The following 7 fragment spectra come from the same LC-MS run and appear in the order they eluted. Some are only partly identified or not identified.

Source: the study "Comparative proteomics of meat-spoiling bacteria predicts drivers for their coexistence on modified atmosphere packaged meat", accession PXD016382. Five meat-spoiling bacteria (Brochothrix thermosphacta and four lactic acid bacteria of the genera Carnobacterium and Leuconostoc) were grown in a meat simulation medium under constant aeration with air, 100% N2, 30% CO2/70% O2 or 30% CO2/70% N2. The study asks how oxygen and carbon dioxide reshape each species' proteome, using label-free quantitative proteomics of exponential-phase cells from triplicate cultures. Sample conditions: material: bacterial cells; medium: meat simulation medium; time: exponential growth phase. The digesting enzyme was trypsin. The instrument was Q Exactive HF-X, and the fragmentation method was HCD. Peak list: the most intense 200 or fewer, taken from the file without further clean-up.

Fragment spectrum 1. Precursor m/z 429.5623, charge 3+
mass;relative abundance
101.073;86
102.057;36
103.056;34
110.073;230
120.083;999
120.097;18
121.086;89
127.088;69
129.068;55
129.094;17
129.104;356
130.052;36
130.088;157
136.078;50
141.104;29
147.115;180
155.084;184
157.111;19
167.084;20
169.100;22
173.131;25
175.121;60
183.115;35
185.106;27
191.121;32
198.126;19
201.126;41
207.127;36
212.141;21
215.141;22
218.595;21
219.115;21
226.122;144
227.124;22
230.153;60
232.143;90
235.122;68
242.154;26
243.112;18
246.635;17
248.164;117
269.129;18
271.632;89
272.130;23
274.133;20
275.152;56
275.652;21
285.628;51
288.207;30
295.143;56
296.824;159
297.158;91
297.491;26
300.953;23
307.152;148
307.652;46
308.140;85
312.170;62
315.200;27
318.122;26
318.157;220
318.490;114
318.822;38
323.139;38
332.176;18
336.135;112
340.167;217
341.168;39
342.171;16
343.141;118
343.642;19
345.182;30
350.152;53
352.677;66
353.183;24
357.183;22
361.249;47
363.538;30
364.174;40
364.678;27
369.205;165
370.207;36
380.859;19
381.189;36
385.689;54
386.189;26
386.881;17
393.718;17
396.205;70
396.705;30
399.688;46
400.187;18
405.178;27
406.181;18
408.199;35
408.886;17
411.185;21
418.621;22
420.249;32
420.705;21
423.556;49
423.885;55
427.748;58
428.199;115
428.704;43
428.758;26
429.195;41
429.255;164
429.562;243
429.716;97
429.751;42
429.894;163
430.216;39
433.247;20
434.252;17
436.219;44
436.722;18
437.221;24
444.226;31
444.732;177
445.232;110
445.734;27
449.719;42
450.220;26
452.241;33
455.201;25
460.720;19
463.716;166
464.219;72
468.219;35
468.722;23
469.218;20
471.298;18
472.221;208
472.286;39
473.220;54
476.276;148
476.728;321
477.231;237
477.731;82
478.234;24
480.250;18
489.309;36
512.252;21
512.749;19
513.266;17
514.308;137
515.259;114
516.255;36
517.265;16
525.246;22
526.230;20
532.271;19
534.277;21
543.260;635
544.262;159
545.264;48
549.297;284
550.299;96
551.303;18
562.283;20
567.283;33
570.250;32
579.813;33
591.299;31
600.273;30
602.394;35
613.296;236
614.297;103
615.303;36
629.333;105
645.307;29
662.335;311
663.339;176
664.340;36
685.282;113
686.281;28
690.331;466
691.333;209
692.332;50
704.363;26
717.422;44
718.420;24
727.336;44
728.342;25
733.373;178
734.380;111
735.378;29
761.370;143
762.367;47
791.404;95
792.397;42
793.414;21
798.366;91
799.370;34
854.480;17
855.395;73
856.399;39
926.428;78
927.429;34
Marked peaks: 101.073: Imm-Q | 102.057: a1 | 110.073: Imm-H | 129.104: y1-H2O | 130.088: y1-NH3 | 147.115: y1 | 230.153: y2-H2O | 248.164: y2 | 285.628: b5++ | 308.140: a3 | 318.122: b3-H2O | 336.135: b3 | 343.141: b6++ | 343.642: b6++ iso1 | 350.152: PHD internal | 357.183: DIQ internal | 361.249: y3 | 363.538: y9+++ | 399.688: b7++ | 400.187: b7++ iso1 | 423.556: parent-H2O+++ | 423.885: parent-NH3+++ | 427.748: y7++ | 429.562: parent+++ | 429.894: parent+++ iso1 | 455.201: b8-NH3++ | 463.716: b8++ | 464.219: b8++ iso1 | 471.298: y4-H2O | 472.286: y4-NH3 | 476.276: y8++ | 489.309: y4 | 570.250: b5 | 591.299: PHDIQ internal | 602.394: y5 | 685.282: b6 | 686.281: b6 iso1 | 717.422: y6 | 718.420: y6 iso1 | 798.366: b7 | 799.370: b7 iso1 | 854.480: y7 | 926.428: b8 | 927.429: b8 iso1
Call: ES(-18.01)HPHDIQITK, 0.60; E(-18.01)SHPHDIQITK, 0.25

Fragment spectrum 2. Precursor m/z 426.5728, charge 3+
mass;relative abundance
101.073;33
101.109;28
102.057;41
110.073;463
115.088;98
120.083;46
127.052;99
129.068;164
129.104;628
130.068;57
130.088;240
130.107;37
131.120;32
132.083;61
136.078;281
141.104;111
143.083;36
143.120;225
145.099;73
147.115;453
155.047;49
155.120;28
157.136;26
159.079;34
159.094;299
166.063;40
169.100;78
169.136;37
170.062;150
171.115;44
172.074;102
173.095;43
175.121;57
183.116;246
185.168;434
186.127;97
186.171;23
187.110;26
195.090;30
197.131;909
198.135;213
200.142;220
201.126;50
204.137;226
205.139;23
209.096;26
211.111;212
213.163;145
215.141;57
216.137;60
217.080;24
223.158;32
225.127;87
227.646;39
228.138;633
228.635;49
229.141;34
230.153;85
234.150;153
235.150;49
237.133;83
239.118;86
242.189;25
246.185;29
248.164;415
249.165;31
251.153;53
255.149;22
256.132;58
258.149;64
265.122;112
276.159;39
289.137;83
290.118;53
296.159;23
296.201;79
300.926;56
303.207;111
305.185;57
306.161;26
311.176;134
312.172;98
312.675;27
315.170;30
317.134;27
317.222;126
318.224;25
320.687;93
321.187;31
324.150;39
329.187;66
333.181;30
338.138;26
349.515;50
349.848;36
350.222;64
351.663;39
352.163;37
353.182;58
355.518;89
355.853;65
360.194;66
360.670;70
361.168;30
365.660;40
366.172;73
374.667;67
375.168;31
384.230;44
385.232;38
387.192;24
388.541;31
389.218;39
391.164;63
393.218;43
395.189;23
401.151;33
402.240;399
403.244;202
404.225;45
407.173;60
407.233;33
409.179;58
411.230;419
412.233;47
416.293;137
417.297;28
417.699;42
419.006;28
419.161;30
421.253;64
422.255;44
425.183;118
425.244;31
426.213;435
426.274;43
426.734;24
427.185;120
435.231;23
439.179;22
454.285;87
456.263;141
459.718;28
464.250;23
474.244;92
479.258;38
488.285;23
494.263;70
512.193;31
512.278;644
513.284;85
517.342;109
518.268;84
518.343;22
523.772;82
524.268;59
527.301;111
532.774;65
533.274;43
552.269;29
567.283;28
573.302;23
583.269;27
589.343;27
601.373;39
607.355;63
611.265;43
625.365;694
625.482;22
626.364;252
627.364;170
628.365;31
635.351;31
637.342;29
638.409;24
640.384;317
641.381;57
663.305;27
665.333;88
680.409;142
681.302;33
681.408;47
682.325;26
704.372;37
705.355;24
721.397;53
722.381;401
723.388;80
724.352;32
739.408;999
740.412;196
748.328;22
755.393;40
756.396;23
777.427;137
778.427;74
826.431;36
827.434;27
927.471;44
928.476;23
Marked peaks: 101.109: Imm-K | 110.073: Imm-H | 129.104: y1-H2O | 130.088: y1-NH3 | 130.107: y1-H2O iso1 | 147.115: y1 | 159.094: Imm-W | 185.168: a2 | 186.127: y2-H2O | 186.171: a2 iso1 | 187.110: y2-NH3 | 204.137: y2 | 205.139: y2 iso1 | 213.163: b2 | 227.646: y4++ | 312.172: y5-NH3++ | 312.675: y5-NH3++ iso1 | 317.222: y3 | 318.224: y3 iso1 | 320.687: y5++ | 321.187: y5++ iso1 | 350.222: b3 | 355.518: y9+++ | 355.853: y9+++ iso1 | 388.541: y10+++ | 454.285: y4 | 523.772: y9-H2O++ | 524.268: y9-H2O++ iso1 | 532.774: y9++ | 533.274: y9++ iso1 | 573.302: y10-H2O++ | 637.342: b6 | 755.393: y6 | 756.396: y6 iso1 | 826.431: y7 | 827.434: y7 iso1
Call: IVHTADWHLGK at M+1, 0.98

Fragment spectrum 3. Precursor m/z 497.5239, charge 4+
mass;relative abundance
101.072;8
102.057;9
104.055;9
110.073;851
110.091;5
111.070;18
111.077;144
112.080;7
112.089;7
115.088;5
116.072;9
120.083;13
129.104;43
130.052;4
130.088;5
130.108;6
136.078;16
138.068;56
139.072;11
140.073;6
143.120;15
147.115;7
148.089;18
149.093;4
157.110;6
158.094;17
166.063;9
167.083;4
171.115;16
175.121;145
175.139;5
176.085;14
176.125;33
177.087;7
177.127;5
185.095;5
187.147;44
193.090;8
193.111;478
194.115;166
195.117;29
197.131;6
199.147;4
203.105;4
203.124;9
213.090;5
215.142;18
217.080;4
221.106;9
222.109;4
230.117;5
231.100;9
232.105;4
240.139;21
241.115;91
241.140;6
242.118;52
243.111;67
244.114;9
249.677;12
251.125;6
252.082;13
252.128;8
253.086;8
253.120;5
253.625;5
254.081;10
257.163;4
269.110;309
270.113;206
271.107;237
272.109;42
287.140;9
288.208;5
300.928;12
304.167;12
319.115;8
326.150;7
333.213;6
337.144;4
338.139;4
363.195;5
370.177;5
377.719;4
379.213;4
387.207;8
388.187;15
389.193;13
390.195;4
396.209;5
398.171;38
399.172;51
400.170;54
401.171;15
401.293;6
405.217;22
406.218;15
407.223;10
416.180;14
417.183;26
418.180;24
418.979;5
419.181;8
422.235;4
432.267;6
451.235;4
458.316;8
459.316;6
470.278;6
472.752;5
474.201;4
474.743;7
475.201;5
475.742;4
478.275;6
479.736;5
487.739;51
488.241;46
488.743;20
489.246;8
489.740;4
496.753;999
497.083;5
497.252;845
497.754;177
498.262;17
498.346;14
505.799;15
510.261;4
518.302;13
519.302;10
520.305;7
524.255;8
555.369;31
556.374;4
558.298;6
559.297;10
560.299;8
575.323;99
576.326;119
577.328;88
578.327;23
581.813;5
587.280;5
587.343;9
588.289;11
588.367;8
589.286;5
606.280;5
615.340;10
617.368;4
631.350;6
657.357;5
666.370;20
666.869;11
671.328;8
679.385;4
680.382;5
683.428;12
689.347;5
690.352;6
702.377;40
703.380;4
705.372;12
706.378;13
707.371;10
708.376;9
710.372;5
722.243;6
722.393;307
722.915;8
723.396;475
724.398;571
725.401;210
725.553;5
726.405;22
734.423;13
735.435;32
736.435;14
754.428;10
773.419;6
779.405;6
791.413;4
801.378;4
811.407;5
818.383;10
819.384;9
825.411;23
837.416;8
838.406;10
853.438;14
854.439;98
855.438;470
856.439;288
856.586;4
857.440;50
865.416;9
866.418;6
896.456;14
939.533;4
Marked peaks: no ion series assigned
Call: no reliable match

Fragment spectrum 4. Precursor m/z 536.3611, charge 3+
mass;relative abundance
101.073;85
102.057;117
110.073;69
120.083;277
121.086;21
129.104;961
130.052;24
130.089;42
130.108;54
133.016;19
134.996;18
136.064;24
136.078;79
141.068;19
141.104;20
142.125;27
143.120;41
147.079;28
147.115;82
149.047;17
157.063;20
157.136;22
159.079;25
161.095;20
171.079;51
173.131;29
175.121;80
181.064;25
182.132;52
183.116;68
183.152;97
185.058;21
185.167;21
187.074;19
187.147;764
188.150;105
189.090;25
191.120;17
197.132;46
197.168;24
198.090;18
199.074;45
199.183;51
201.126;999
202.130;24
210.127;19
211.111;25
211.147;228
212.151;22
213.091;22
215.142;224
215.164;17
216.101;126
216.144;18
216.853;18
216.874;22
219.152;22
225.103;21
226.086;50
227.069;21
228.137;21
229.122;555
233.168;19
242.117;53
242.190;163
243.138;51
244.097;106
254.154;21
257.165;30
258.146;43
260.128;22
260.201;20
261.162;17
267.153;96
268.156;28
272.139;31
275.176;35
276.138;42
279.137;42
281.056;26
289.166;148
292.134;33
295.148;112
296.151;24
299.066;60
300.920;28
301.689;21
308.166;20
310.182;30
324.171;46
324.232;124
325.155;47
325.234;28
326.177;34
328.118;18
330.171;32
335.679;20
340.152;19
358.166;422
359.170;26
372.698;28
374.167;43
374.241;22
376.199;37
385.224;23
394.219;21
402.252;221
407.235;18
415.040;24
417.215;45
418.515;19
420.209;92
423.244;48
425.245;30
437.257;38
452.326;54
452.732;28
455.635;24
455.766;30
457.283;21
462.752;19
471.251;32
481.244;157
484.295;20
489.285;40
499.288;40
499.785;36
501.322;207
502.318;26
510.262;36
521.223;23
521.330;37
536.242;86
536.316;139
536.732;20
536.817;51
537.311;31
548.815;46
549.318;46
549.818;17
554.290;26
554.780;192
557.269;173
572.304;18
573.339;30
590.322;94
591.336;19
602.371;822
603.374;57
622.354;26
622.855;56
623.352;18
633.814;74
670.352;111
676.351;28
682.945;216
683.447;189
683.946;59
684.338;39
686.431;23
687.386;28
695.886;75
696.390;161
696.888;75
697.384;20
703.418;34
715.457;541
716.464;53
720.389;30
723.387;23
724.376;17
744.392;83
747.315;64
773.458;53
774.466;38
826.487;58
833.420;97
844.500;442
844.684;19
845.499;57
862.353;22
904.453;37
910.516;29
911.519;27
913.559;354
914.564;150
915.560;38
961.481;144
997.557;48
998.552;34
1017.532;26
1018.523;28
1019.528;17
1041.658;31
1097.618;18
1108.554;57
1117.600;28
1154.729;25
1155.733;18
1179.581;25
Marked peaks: 175.121: y1 | 242.190: b2 | 272.139: y2-NH3 | 289.166: y2 | 376.199: y3 | 452.326: b4 | 455.635: y12+++ | 457.283: y8++ | 489.285: y4 | 521.330: y9++ | 682.945: y12++ | 683.447: y12++ iso1 | 683.946: y12++ iso2 | 703.418: y6 | 913.559: y8 | 914.564: y8 iso1 | 915.560: y8 iso2 | 1041.658: y9
Call: IKPLLKPLLTISNR at M+1, 0.85

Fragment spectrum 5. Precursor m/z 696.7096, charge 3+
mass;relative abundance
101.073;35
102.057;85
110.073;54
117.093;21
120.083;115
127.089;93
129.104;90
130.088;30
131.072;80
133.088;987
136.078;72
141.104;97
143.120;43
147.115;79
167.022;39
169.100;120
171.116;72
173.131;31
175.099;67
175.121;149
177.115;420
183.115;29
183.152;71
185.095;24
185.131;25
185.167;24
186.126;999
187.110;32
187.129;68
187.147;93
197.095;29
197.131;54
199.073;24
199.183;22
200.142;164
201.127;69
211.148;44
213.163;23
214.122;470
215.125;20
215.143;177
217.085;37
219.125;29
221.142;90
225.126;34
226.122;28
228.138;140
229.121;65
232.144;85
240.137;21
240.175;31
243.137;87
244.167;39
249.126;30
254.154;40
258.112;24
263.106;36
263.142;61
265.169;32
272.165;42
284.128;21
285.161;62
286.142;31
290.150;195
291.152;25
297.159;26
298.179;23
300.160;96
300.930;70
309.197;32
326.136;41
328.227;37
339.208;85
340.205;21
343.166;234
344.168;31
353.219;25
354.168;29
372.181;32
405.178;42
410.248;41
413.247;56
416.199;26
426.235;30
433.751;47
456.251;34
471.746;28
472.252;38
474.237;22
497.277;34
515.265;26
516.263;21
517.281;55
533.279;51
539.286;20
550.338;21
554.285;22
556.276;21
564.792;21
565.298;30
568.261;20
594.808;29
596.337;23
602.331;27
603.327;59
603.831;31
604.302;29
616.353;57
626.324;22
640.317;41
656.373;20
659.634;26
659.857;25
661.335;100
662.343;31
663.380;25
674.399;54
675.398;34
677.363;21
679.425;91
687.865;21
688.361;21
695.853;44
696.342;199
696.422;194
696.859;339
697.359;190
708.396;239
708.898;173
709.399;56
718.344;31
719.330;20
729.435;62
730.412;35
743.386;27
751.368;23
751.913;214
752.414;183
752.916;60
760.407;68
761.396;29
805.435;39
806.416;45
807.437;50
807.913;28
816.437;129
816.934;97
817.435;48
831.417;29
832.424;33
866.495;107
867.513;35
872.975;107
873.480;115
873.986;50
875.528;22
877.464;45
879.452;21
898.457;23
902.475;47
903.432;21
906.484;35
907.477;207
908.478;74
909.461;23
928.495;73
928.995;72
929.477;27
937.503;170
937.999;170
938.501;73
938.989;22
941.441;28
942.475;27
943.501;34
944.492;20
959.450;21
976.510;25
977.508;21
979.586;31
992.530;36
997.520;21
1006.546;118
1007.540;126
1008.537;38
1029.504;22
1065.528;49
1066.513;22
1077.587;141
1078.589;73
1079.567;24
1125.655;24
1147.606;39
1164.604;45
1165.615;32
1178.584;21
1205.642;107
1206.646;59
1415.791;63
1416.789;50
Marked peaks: 101.073: Imm-Q | 102.057: Imm-E | 120.083: Imm-F | 143.120: AV-CO internal | 171.116: AV internal | 175.121: y1 | 183.152: PI-CO internal | 185.095: SP internal | 186.126: a2 | 187.129: a2 iso1 | 197.095: b2-NH3 | 199.073: ES-H2O internal | 200.142: VQ-CO internal | 201.127: VE-CO internal | 211.148: PI internal | 214.122: b2 | 215.125: b2 iso1 | 215.143: EL-CO internal | 217.085: ES internal | 225.126: EL-H2O internal | 228.138: VQ internal | 229.121: VE internal | 243.137: EL internal | 290.150: y2 | 291.152: y2 iso1 | 298.179: SPI internal | 326.136: b3-NH3 | 339.208: PIQ internal | 343.166: b3 | 344.168: b3 iso1 | 354.168: ELE-H2O internal | 372.181: ELE internal | 405.178: y3 | 410.248: PIQA internal | 456.251: b4 | 515.265: y4-H2O | 533.279: y4 | 594.808: y10-NH3++ | 603.327: y10++ | 603.831: y10++ iso1 | 661.335: y5 | 662.343: y5 iso1 | 708.396: y12++ | 708.898: y12++ iso1 | 709.399: y12++ iso2 | 743.386: y6-NH3 | 751.368: b7-H2O | 751.913: y13++ | 752.414: y13++ iso1 | 752.916: y13++ iso2 | 760.407: y6 | 807.437: y14-H2O++ | 807.913: y14-NH3++ | 816.437: y14++ | 816.934: y14++ iso1 | 817.435: y14++ iso2 | 872.975: y15++ | 873.480: y15++ iso1 | 873.986: y15++ iso2 | 907.477: y7 | 908.478: y7 iso1 | 928.495: y16-H2O++ | 928.995: y16-H2O++ iso1 | 937.503: y16++ | 937.999: y16++ iso1 | 938.501: y16++ iso2 | 992.530: b9-H2O | 1006.546: y8 | 1077.587: y9 | 1078.589: y9 iso1 | 1205.642: y10 | 1206.646: y10 iso1 | 1415.791: y12 | 1416.789: y12 iso1
Call: NVELESPIQAVFVQKDDR at M+1, 0.99

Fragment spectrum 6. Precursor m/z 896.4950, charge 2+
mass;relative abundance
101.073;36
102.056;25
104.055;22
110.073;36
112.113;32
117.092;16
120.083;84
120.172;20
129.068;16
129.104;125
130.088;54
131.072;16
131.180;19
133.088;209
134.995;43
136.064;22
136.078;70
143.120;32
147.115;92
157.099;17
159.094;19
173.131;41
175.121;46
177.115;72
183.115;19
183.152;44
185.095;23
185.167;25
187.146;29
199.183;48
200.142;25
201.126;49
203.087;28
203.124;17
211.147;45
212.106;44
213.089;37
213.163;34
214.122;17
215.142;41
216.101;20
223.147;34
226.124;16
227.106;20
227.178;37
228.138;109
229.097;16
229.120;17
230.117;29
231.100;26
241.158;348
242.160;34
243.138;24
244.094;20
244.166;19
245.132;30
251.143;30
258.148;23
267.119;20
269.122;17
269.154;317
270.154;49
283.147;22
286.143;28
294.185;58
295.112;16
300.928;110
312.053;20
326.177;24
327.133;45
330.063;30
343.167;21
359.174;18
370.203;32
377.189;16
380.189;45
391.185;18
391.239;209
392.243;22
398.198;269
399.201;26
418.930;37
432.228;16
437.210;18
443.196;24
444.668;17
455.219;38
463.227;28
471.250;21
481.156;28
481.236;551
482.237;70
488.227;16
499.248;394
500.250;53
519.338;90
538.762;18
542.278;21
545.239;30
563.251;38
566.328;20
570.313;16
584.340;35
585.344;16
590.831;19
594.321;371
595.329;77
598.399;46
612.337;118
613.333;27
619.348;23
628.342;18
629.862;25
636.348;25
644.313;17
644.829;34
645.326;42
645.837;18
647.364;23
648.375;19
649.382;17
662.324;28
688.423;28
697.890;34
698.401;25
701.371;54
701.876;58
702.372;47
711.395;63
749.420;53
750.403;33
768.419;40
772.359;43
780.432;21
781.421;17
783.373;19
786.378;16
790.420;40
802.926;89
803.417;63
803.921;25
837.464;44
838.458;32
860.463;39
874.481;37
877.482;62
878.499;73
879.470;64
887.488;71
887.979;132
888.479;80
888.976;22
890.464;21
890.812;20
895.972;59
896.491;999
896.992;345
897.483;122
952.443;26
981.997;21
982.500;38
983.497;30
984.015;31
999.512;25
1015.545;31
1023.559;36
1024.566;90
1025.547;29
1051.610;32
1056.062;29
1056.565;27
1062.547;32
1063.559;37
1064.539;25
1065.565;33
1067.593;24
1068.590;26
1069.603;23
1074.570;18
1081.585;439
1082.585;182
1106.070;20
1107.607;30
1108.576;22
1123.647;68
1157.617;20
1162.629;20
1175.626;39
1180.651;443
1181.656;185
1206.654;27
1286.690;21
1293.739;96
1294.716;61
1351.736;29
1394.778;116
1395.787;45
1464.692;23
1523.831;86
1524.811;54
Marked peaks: 101.073: Imm-Q | 102.056: Imm-E | 120.083: Imm-F | 129.104: y1-H2O | 130.088: y1-NH3 | 147.115: y1 | 157.099: VG internal | 185.167: IV-CO internal | 187.146: TI-CO internal | 212.106: QT-H2O internal | 213.089: ET-H2O internal | 213.163: IV internal | 215.142: TI internal | 230.117: QT internal | 231.100: ET internal | 241.158: a2 | 242.160: a2 iso1 | 243.138: LE internal | 245.132: PF internal | 251.143: b2-H2O | 258.148: EK internal | 269.154: b2 | 270.154: b2 iso1 | 294.185: y2 | 359.174: FQT-H2O internal | 370.203: a3 | 377.189: FQT internal | 380.189: b3-H2O | 391.239: y3 | 392.243: y3 iso1 | 398.198: b3 | 399.201: b3 iso1 | 432.228: VGFQ internal | 471.250: a4 | 481.236: b4-H2O | 482.237: b4-H2O iso1 | 499.248: b4 | 500.250: b4 iso1 | 519.338: y4 | 584.340: a5 | 585.344: a5 iso1 | 590.831: y10++ | 594.321: b5-H2O | 595.329: b5-H2O iso1 | 612.337: b5 | 647.364: y11++ | 697.890: y12++ | 701.371: b12++ | 701.876: b12++ iso1 | 702.372: b12++ iso2 | 711.395: b6 | 749.420: y6 | 750.403: b7-H2O | 768.419: b7 | 860.463: y7-NH3 | 877.482: y7 | 887.488: parent-H2O++ | 887.979: parent-NH3++ | 888.479: parent-NH3++ iso1 | 888.976: parent-NH3++ iso2 | 896.491: parent++ | 896.992: parent++ iso1 | 1024.566: y8 | 1025.547: b9-H2O | 1063.559: y9-H2O | 1064.539: y9-NH3 | 1081.585: y9 | 1082.585: y9 iso1 | 1162.629: y10-H2O | 1180.651: y10 | 1181.656: y10 iso1 | 1293.739: y11 | 1394.778: y12 | 1395.787: y12 iso1 | 1523.831: y13
Call: (+26.02)-ELETIVGFQTEKPFK, 0.85

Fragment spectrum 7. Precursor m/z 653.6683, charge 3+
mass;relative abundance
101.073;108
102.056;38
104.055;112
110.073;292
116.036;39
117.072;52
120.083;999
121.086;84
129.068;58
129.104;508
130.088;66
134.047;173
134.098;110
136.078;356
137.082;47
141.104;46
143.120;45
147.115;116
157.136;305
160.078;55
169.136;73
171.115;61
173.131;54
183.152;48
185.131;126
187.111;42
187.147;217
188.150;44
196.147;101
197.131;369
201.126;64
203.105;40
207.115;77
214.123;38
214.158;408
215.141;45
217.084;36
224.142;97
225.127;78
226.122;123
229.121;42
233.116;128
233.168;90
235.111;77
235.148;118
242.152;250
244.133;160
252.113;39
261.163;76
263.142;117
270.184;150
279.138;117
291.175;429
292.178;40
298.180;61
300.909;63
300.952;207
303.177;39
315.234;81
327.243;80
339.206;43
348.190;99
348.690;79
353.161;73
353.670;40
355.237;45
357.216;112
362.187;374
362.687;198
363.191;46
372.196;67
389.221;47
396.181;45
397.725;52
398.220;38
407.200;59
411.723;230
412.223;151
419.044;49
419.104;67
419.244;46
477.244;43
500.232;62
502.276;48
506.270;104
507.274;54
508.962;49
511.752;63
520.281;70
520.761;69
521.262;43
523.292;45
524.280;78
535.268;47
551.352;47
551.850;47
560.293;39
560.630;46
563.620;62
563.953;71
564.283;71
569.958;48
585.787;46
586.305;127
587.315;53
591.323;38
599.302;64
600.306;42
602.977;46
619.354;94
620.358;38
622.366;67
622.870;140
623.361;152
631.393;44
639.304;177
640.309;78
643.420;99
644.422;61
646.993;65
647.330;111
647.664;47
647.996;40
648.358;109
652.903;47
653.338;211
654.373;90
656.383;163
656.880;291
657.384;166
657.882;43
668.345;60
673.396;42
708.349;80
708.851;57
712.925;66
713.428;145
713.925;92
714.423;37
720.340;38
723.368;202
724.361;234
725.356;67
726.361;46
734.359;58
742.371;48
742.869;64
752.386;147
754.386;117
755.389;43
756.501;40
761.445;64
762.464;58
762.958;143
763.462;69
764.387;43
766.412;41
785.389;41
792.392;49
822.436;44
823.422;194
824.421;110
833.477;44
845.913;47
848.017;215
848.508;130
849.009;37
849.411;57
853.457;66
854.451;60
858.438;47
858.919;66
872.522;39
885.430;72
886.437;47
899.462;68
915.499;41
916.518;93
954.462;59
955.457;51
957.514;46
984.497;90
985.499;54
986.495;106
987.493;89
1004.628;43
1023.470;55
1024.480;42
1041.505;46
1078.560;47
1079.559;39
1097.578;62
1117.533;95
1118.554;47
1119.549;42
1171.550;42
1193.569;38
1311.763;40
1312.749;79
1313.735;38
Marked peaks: 101.073: a1 | 104.055: Imm-M | 110.073: Imm-H | 116.036: y1-H2O | 120.083: Imm-F | 121.086: Imm-F iso1 | 134.047: y1 | 136.078: Imm-Y | 137.082: Imm-Y iso1 | 214.158: a2 | 224.142: b2-H2O | 225.127: b2-NH3 | 233.116: y2 | 242.152: b2 | 353.161: TNH internal | 357.216: LDK internal | 362.187: b6-H2O++ | 362.687: b6-H2O++ iso1 | 363.191: b6-H2O++ iso2 | 372.196: b3-NH3 | 389.221: b3 | 396.181: y3 | 407.200: DKY internal | 411.723: b7-H2O++ | 412.223: b7-H2O++ iso1 | 477.244: b8-H2O++ | 500.232: FTNH internal | 506.270: y4-H2O | 507.274: y4-H2O iso1 | 520.281: LDKY internal | 520.761: b9-H2O++ | 521.262: b9-H2O++ iso1 | 524.280: y4 | 586.305: b5-H2O | 639.304: y5 | 640.309: y5 iso1 | 646.993: parent-H2O+++ | 647.330: parent-NH3+++ | 647.664: parent-NH3+++ iso1 | 647.996: parent-NH3+++ iso2 | 708.349: b12-H2O++ | 708.851: b12-H2O++ iso1 | 723.368: b6-H2O | 724.361: b6-NH3 | 734.359: y12++ | 752.386: y6 | 822.436: b7-H2O | 823.422: b7-NH3 | 824.421: b7-NH3 iso1 | 849.411: y14-H2O++ | 899.462: y7 | 954.462: b8-NH3 | 955.457: b8-NH3 iso1 | 986.495: y8 | 987.493: y8 iso1 | 1041.505: b9-NH3 | 1117.533: y9
Call: QLFTNHVMSFLDKYVD at M+2, 0.99